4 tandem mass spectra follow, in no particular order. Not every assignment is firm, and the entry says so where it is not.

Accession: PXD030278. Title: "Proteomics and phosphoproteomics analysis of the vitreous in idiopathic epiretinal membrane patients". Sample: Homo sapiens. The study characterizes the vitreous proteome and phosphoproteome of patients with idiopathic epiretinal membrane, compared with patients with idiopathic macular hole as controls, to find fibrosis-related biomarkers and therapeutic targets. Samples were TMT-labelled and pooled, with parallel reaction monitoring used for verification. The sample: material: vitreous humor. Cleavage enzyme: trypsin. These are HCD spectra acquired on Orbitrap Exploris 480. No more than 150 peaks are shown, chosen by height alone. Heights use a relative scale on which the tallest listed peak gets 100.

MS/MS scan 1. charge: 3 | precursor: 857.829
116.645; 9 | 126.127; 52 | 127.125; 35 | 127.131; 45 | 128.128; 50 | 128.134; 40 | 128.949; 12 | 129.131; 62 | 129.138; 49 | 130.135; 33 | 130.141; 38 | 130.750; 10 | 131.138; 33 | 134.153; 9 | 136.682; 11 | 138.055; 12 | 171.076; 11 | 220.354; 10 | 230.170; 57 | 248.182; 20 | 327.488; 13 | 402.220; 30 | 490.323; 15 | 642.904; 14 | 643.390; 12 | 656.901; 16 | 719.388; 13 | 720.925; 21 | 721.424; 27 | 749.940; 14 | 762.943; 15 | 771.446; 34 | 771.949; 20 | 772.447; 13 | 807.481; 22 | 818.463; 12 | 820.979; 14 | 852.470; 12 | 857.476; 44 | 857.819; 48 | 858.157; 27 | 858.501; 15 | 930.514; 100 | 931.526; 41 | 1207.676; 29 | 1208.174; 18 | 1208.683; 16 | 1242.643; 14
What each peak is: y3 +GGK[TMT6plex] = 490.32, y7 = 930.51, b2 +[TMT6plex]-GD = 402.22, b5 +VAF = 719.39, b6 +V = 818.46, b8 2+ +K[TMT6plex]H = 656.90, b9 2+ +Q = 720.93, b10 2+ +T = 771.45, b11 2+ +V = 820.98, b10-NH3 2+ = 762.94, whole tag = 230.17, reporter ion = 126.13, reporter ion = 127.13, reporter ion = 127.13, reporter ion = 128.13, reporter ion = 128.13, reporter ion = 129.13, reporter ion = 129.14, reporter ion = 130.14, reporter ion = 130.14, reporter ion = 131.14, b9 2+ 13C = 721.42, b10 2+ 13C = 771.95, b10 2+ 13C2 = 772.45
Proposed sequence: [TMT6plex]-GDVAFVK[TMT6plex]HQTVPQNTGGK[TMT6plex] via the M+1 peak
Confidence: 0.90

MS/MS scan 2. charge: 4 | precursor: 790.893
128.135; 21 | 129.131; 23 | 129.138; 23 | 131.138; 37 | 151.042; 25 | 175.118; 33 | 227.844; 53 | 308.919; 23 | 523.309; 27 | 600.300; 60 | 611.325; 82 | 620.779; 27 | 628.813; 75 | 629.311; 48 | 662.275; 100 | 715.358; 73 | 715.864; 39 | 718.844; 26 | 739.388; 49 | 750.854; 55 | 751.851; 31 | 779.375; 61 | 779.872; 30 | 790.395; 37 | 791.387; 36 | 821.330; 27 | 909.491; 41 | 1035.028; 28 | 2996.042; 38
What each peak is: y1 +R = 175.12, y6 = 611.33, y7 +Q = 739.39, y9 +GI = 909.49, b10 2+ = 600.30, b11 2+ +G = 628.81, b13 2+ +PM[Oxidation] = 750.85, b14 2+ +G = 779.38, reporter ion = 128.14, reporter ion = 129.13, reporter ion = 129.14, reporter ion = 131.14, b11 2+ 13C = 629.31, b14 2+ 13C = 779.87
Proposed sequence: [TMT6plex]-QGDRGEAGAQGPM[Oxidation]GPSGPAGARGIQGPQGPR via the M+1 peak
Confidence: 0.65
Also possible: [TMT6plex]-QGDRGEAGAQGP[Oxidation]MGPSGPAGARGIQGPQGPR via the M+1 peak - 0.15; [TMT6plex]-QGDRGEAGAQGPM[Oxidation]GPSGPAGARGIQ[Deamidated]GPQGPR - 0.05

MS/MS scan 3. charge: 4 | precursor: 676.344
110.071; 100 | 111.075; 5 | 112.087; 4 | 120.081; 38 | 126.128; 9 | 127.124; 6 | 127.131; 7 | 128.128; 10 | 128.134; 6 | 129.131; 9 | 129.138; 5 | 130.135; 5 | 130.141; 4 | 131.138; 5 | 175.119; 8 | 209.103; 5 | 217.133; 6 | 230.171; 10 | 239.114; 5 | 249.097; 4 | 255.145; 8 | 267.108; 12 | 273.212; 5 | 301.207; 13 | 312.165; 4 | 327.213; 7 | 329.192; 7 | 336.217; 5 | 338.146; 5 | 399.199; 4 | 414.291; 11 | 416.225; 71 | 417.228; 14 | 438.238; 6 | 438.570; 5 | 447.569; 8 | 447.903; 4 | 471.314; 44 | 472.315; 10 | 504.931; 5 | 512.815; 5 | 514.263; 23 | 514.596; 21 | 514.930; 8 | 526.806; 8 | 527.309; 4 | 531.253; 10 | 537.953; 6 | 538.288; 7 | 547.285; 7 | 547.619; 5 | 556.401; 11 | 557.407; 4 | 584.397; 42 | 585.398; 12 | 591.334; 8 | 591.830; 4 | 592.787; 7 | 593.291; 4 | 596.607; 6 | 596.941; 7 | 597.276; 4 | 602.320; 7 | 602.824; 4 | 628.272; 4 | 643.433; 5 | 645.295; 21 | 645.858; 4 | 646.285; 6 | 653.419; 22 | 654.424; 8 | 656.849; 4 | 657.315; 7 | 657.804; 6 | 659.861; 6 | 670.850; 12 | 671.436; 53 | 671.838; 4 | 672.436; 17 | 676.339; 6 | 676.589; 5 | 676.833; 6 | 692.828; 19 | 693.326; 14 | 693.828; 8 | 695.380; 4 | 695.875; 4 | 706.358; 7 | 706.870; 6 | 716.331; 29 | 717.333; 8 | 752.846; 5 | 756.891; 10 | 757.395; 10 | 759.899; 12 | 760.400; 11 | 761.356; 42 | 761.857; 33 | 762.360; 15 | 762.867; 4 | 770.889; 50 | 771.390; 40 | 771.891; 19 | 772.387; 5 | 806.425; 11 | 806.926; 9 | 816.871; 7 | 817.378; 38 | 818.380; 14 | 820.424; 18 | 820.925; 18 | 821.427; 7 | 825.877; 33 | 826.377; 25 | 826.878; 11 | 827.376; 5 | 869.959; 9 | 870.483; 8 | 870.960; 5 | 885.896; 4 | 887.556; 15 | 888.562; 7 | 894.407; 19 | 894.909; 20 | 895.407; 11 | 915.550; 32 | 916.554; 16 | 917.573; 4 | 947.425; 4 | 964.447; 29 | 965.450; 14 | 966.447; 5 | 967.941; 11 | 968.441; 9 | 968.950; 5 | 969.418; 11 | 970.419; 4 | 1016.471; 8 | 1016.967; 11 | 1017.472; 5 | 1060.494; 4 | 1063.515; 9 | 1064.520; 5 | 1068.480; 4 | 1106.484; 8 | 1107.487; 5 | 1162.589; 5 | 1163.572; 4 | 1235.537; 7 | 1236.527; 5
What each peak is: y1 +R = 175.12, y3 +GP = 329.19, y4 +S = 416.23, y5 +D = 531.25, y6 +N = 645.30, y7 +A = 716.33, y8 +T = 817.38, y9 +F = 964.45, y10 +V = 1063.52, y11 +V = 1162.59, y12 2+ +E[Cation:Na] = 657.32, y13 2+ +A = 692.83, y14 2+ +H = 761.36, y15 2+ +E = 825.88, y16 2+ +H = 894.41, y16 3+ = 596.61, y17 2+ +F = 967.94, y18 2+ +P = 1016.47, b1 +[TMT6plex]-A = 301.21, b2 +L = 414.29, b3 +G = 471.31, b4 +I = 584.40, b7 +SPF = 915.55, b8 2+ +H = 526.81, b9 2+ +E = 591.33, b10 2+ +H = 659.86, b11 2+ +A = 695.38, b12 2+ +E[Cation:Na] = 770.89, b12 3+ = 514.26, b13 2+ +V = 820.42, b13 3+ = 547.29, b14 2+ +V = 869.96, y2-NH3 = 255.15, y3-NH3 = 312.17, y4-NH3 = 399.20, y6-NH3 = 628.27, y9-NH3 = 947.43, y14-NH3 2+ = 752.85, y15-H2O 2+ = 816.87, y16-NH3 2+ = 885.90, b5-H2O = 653.42, a1 = 273.21, a4 = 556.40, a7 = 887.56, parent-H2O 4+ = 671.84, parent 4+ = 676.34, HA internal = 209.10, HE-CO internal = 239.11, HE-H2O internal = 249.10, HE internal = 267.11, EHA internal = 338.15, Imm-H = 110.07, Imm-R-NH3 = 112.09, Imm-F = 120.08, whole tag = 230.17, reporter ion = 126.13, reporter ion = 127.12, reporter ion = 127.13, reporter ion = 128.13, reporter ion = 128.13, reporter ion = 129.13, reporter ion = 129.14, reporter ion = 130.14, reporter ion = 130.14, reporter ion = 131.14, Imm-H 13C = 111.08, y4 13C = 417.23, b3 13C = 472.32, b12 3+ 13C = 514.60, b12 3+ 13C2 = 514.93, b8 2+ 13C = 527.31, b13 3+ 13C = 547.62, a4 13C = 557.41, b4 13C = 585.40, b9 2+ 13C = 591.83, y16 3+ 13C = 596.94, y16 3+ 13C2 = 597.28, b5-H2O 13C = 654.42, parent 4+ 13C = 676.59, y13 2+ 13C = 693.33, y13 2+ 13C2 = 693.83, y7 13C = 717.33, y14 2+ 13C = 761.86, y14 2+ 13C2 = 762.36, y14 2+ 13C3 = 762.87, b12 2+ 13C = 771.39, b12 2+ 13C2 = 771.89, b12 2+ 13C3 = 772.39, y8 13C = 818.38, b13 2+ 13C = 820.93, b13 2+ 13C2 = 821.43, y15 2+ 13C = 826.38, y15 2+ 13C2 = 826.88, y15 2+ 13C3 = 827.38, a7 13C = 888.56, y16 2+ 13C = 894.91, y16 2+ 13C2 = 895.41, b7 13C = 916.55, y9 13C = 965.45, y9 13C2 = 966.45, y17 2+ 13C = 968.44, y17 2+ 13C2 = 968.95, y18 2+ 13C = 1016.97, y18 2+ 13C2 = 1017.47, y10 13C = 1064.52
Proposed sequence: [TMT6plex]-ALGISPFHEHAEVVFTANDSGPR plus a sodium ion in place of a proton (+21.982 Da), site not determined
Confidence: 0.90

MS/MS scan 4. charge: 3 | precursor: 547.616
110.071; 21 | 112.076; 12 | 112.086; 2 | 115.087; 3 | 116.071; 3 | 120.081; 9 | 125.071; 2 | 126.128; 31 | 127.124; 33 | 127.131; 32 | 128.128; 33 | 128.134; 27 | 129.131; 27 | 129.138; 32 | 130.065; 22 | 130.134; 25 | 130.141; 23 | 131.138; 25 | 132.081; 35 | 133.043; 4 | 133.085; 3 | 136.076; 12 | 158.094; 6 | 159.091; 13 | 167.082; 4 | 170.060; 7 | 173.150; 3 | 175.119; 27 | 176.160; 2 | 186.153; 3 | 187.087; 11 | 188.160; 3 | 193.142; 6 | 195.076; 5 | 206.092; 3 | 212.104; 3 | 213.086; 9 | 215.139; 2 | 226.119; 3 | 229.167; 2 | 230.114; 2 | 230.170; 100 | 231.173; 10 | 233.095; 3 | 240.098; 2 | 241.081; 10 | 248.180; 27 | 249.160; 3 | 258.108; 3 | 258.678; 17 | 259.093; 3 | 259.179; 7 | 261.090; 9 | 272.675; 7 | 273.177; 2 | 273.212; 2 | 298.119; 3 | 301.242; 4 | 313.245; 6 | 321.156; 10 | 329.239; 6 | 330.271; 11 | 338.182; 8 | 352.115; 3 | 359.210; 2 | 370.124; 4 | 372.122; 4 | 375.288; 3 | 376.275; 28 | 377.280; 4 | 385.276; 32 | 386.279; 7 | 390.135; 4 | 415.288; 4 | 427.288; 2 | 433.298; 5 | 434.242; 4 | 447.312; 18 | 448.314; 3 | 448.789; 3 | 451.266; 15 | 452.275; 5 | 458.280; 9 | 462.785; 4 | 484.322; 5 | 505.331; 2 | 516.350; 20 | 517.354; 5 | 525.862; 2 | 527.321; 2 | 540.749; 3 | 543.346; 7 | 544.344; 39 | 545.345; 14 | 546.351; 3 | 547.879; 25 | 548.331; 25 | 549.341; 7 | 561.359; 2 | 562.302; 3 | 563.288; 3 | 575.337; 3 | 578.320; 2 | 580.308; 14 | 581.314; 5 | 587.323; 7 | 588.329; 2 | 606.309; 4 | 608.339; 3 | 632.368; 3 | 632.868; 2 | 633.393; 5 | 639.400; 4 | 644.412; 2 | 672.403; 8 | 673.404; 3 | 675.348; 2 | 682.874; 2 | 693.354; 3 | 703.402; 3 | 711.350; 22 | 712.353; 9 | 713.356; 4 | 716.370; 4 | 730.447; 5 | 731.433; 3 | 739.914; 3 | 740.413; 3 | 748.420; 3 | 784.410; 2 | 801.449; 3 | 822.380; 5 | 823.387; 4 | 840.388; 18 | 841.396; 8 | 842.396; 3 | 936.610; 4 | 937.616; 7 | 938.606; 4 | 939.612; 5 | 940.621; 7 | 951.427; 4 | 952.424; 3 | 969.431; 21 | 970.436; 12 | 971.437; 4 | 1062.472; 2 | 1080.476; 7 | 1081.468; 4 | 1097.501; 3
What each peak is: y1 +R = 175.12, y2 +Y = 338.18, y3 +L = 451.27, y4 +E = 580.31, y5 +M = 711.35, y6 +E = 840.39, y7 +E = 969.43, y8 +Q = 1097.50, b2 +K[TMT6plex]W = 544.34, b2 2+ = 272.68, b3 +Q = 672.40, b4 +E = 801.45, y1-NH3 = 158.09, y2-NH3 = 321.16, y3-NH3 = 434.24, y4-H2O = 562.30, y6-H2O = 822.38, y7-H2O = 951.43, y8-NH3 = 1080.48, b2-NH3 = 527.32, a1 = 330.27, a2 = 516.35, a3 = 644.41, EEM-H2O internal = 372.12, EEM internal = 390.14, Imm-R-NH3 = 112.09, Imm-Y = 136.08, Imm-W = 159.09, whole tag = 230.17, reporter ion = 126.13, reporter ion = 127.12, reporter ion = 127.13, reporter ion = 128.13, reporter ion = 128.13, reporter ion = 129.13, reporter ion = 129.14, reporter ion = 130.13, reporter ion = 130.14, reporter ion = 131.14, whole tag 13C = 231.17, b2 2+ 13C = 273.18, a2 13C = 517.35, b2 13C = 545.35, b2 13C2 = 546.35, y4 13C = 581.31, b3 13C = 673.40, y5 13C = 712.35, y5 13C2 = 713.36, y6-H2O 13C = 823.39, y6 13C = 841.40, y6 13C2 = 842.40, y7-H2O 13C = 952.42, y7 13C = 970.44, y7 13C2 = 971.44
Proposed sequence: K[TMT6plex]WQEEMELYR
Confidence: 0.95